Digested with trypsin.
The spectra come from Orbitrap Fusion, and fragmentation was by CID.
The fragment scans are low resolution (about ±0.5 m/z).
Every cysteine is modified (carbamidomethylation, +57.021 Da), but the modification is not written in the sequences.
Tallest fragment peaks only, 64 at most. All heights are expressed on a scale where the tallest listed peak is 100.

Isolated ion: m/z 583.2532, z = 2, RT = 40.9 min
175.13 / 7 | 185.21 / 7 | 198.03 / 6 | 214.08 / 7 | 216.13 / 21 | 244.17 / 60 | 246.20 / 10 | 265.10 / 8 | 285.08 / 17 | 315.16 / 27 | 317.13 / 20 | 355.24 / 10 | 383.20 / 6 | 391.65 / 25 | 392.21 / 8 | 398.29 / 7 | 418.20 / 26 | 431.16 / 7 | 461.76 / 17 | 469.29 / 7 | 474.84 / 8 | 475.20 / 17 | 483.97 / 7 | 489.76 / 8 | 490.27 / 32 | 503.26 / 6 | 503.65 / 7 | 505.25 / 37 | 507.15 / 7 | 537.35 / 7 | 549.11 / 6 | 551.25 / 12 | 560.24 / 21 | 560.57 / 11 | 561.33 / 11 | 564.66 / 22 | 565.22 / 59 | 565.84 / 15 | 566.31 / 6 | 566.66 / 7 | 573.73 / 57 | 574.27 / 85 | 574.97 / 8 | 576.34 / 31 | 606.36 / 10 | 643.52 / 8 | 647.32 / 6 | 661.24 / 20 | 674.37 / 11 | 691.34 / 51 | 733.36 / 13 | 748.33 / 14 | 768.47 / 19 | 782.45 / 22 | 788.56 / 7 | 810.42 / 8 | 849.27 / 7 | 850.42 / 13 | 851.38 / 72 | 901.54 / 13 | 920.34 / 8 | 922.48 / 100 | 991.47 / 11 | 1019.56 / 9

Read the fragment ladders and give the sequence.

The precursor's neutral mass is 1164.492 Da, given m/z 583.2532 and charge 2+.

Take water plus a proton (19.018) as the start and read the y series from the C-terminus:
y1 175.13: +156.11 = R
y2 246.20: +71.07 = A
y3 317.13: +70.93 = A
y4 418.20: +101.07 = T
y5 505.25: +87.05 = S
y6 576.34: +71.09 = A
y7 691.34: +115.00 = D
y8 851.38: +160.04 = C(+57.02)
y9 922.48: +71.10 = A
The whole peptide (MH+) lies 243.02 above the last y ion, matching a gap (could be D + K/Q, or E + N, or G + W, or R + S, in either order)

b series from the N-terminal end, starting value H+ (1.007):
b2 244.17: +243.16 = a gap (could be D + K/Q, or E + N, or G + W, or R + S, in either order)
b3 315.16: +70.99 = A
b4 475.20: +160.04 = C(+57.02)
b? 661.24: +186.04 = a gap (could be W, or A + D, or E + G, or S + V, in either order)
b? 748.33: +87.09 = S
b? 849.27: +100.94 = T
b? 920.34: +71.07 = A
b? 991.47: +71.13 = A
(MH+ - H2O) less the final b ion: 156.02 = R

Partial sequence: [243.16 Da]ACDASTAAR.

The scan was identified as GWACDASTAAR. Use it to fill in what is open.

243.16: GW, 243.101 by calculation
Calculated mass 1164.498 Da; observed 1164.492 Da.

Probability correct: 0.99
Fragment annotation:
mz,ion
175.13,y1
216.13,a2
244.17,b2
246.20,y2
315.16,b3
317.13,y3
418.20,y4
461.76,y9^2
475.20,b4
505.25,y5
574.27,precursor-H2O^2
576.34,y6
661.24,b6
674.37,y7-NH3
691.34,y7
748.33,b7
849.27,b8
851.38,y8
920.34,b9
922.48,y9
991.47,b10